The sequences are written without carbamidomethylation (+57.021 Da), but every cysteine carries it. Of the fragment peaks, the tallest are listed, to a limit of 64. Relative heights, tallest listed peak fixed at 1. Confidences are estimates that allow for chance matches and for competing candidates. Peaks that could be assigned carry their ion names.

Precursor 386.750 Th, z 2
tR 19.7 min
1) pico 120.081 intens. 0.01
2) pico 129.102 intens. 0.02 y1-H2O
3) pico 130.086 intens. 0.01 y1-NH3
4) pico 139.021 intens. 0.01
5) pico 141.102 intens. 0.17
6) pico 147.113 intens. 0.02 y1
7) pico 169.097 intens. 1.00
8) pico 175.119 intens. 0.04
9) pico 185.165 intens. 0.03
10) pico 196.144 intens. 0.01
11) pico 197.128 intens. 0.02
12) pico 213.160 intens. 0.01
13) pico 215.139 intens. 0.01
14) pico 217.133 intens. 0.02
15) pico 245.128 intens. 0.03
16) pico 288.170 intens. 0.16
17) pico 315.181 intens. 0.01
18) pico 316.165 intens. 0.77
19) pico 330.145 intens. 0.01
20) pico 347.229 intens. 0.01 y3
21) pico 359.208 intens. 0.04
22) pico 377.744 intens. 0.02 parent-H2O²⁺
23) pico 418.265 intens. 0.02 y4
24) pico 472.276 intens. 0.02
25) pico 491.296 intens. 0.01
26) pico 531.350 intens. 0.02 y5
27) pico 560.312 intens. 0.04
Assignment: QILATVK (strong, 85%)
PTMs: none
Elemental formula: C35H65N9O10
Calculated monoisotopic mass: 771.4854 Da
Bond coverage: 4 of 6
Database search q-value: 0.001
Precursor neutral mass: 771.485 Da
Stretches of unproven order: Q1-I2, T5-V6

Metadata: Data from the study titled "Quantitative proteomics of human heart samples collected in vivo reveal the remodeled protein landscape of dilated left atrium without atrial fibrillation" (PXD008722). Biological source: Homo sapiens. Sample conditions: material: right atrium biopsy; clinical group: mitral valve regurgitation; fraction: 9. Enzymatic digestion was performed using trypsin. Measured on Q Exactive (HCD).